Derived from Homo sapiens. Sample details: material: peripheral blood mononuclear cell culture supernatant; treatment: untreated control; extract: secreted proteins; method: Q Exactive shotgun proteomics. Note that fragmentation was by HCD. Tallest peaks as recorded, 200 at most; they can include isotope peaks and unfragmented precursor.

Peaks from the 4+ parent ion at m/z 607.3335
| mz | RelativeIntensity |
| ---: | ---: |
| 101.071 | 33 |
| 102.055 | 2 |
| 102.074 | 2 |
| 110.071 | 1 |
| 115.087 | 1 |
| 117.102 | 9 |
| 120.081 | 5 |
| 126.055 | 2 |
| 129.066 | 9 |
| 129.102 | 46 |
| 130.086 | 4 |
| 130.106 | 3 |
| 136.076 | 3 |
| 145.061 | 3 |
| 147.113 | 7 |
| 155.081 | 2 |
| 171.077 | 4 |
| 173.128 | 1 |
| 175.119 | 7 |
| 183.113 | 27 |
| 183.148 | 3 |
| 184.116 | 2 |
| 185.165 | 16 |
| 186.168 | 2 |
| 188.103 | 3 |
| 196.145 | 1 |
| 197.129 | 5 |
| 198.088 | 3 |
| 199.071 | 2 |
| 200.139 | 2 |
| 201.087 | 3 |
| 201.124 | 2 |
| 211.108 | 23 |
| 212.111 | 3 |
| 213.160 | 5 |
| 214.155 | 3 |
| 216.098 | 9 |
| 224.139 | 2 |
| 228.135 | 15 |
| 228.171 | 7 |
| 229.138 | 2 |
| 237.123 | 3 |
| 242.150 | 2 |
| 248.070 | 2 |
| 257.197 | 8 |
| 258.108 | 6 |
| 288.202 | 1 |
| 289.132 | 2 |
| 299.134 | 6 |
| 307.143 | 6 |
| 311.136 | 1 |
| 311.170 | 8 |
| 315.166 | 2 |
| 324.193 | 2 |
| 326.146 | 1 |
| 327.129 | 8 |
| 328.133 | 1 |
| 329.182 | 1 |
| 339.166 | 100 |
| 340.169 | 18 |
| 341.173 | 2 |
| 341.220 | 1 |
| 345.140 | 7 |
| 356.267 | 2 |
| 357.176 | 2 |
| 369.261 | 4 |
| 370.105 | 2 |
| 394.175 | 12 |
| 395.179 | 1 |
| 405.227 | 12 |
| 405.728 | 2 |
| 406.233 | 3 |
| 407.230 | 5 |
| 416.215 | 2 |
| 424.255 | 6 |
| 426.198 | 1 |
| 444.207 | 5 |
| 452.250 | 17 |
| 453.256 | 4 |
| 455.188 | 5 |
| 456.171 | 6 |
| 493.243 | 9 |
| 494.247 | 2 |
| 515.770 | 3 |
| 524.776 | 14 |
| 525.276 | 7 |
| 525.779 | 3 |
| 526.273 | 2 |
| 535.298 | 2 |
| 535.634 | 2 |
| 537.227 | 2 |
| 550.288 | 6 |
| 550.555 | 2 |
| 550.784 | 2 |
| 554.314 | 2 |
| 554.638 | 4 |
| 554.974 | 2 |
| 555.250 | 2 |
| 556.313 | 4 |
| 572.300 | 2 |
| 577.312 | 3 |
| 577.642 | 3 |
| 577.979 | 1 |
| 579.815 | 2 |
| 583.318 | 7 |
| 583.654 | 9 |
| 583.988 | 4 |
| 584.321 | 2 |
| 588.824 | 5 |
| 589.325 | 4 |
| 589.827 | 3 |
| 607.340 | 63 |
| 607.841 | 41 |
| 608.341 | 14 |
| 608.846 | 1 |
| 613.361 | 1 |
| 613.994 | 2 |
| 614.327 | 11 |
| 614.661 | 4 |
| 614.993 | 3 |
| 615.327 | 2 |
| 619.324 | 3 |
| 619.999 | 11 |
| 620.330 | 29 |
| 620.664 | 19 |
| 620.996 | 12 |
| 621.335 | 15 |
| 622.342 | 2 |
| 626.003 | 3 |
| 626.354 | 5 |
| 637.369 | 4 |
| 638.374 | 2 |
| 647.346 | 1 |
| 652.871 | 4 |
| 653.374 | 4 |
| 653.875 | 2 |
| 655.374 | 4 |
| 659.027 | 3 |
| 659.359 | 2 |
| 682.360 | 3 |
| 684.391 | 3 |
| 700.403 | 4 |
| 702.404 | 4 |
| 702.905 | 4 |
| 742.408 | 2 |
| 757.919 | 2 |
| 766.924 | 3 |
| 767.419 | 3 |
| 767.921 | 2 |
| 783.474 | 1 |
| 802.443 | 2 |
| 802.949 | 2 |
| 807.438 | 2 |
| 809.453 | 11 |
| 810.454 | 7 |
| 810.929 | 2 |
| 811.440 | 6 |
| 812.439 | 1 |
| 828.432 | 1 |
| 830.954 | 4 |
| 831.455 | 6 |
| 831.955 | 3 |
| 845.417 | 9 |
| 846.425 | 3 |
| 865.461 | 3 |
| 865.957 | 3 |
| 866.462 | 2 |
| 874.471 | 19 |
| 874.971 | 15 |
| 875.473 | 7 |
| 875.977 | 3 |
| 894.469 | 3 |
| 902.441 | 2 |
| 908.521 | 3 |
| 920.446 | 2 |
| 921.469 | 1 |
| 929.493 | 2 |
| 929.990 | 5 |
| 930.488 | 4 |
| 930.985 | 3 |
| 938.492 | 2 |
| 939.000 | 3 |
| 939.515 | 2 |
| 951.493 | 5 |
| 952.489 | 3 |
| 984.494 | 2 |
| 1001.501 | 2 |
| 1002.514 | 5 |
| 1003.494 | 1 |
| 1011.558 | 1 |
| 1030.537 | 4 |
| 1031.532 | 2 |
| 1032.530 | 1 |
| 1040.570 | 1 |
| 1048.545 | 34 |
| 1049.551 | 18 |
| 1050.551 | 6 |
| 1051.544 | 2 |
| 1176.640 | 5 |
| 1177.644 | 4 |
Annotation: y1 147.113 | y2 307.143 | y3 394.175 | y4 493.243 | y5^2 311.170 | y7 807.438 | y9 951.493 | y10 1048.545 | y10^2 524.776 | y11 1176.640 | y11^2 588.824 | y12^2 652.871 | y13^2 702.404 | y15^2 802.443 | y15^3 535.298 | y16^2 830.954 | y17^2 874.471 | y17^3 583.318 | y18^2 938.492 | y18^3 626.003 | y19^3 659.027 | b2 211.108 | b3 339.166 | b4 452.250 | b9 894.469 | b15^2 766.924 | y1-H2O 129.102 | y1-NH3 130.086 | y2-H2O 289.132 | y10-H2O 1030.537 | y10-H2O^2 515.770 | y11-H2O^2 579.815 | y17-H2O^2 865.461 | y18-H2O^2 929.493 | y18-NH3^2 929.990 | b15-H2O^2 757.919 | a2 183.113 | a4 424.255 | internal GA 129.066 | internal SG 145.061 | internal PG 155.081 | internal LV-CO 185.165 | internal QS-CO 188.103 | internal QS-H2O 198.088 | internal VQ-CO 200.139 | internal AE 201.087 | internal LV 213.160 | internal QL-CO 214.155 | internal QS 216.098 | internal VQ 228.135 | internal VK 228.171 | internal QL 242.150 | internal SC(cam) 248.070 | internal KK 257.197 | internal GAE 258.108 | internal VQS 315.166 | internal VQL 341.220 | internal SGAE 345.140 | internal VKK 356.267 | internal GAEV 357.176 | imm(Q) 101.071 | imm(E) 102.055 | imm(Q) M+1 102.074 | y1-H2O M+1 130.106 | a2 M+1 184.116 | internal LV-CO M+1 186.168 | b2 M+1 212.111 | internal VQ M+1 229.138 | b3 M+1 340.169 | b3 M+2 341.173 | y3 M+1 395.179 | b4 M+1 453.256 | y4 M+1 494.247 | y10^2 M+1 525.276 | y10^2 M+2 525.779 | y15^3 M+1 535.634 | y17^3 M+1 583.654 | y17^3 M+2 583.988 | y17^3 M+3 584.321 | y11^2 M+1 589.325 | y11^2 M+2 589.827 | y12^2 M+1 653.374 | y12^2 M+2 653.875 | y19^3 M+1 659.359 | y13^2 M+1 702.905 | y15^2 M+1 802.949 | y16^2 M+1 831.455 | y16^2 M+2 831.955 | y17-H2O^2 M+1 865.957 | y17-H2O^2 M+2 866.462 | y17^2 M+1 874.971 | y17^2 M+2 875.473 | y17^2 M+3 875.977 | y18-NH3^2 M+1 930.488 | y18-NH3^2 M+2 930.985 | y18^2 M+1 939.000 | y9 M+1 952.489 | y10-H2O M+1 1031.532 | y10-H2O M+2 1032.530 | y10 M+1 1049.551 | y10 M+2 1050.551 | y11 M+1 1177.644
Proposed peptides:
* (pyro)-QVQLVQSGAEVKKPGSSVKVSC(cam)K, probability 0.99
Elemental formula: C104H180N30O34S
Theoretical neutral mass: 2425.2999 Da
Share of listed intensity explained: 60%
Precursor neutral mass: 2425.305 Da
Residues the ladder does not order: Q1-V2, S17-V18